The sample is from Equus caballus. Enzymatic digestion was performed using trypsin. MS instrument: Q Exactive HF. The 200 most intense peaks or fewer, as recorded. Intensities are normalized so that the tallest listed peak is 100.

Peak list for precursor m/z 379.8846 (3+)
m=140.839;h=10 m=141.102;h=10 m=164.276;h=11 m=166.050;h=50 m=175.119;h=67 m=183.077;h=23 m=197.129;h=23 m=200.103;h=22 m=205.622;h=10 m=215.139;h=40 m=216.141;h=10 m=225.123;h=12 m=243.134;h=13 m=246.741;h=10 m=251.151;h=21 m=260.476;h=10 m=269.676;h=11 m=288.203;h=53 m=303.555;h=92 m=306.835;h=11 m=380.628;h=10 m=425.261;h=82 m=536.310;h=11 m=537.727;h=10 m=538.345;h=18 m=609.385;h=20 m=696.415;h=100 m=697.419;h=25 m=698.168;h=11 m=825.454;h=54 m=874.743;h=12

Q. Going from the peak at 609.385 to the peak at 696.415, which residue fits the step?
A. The residue matching the gap of 87.030 is serine (S), residue mass 87.032.

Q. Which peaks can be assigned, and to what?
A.
ion	m/z
y1	175.119
y2	288.203
y3	425.261
y4	538.345
y4 2+	269.676
y5	609.385
y6	696.415
y7	825.454
b2	200.103
b2-NH3	183.077
internal LE-CO	215.139
internal LE-H2O	225.123
internal LE	243.134
internal LH	251.151
internal LE-CO isotope	216.141
y6 isotope	697.419

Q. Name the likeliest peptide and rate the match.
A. AQLESALHLR
Conf.: firm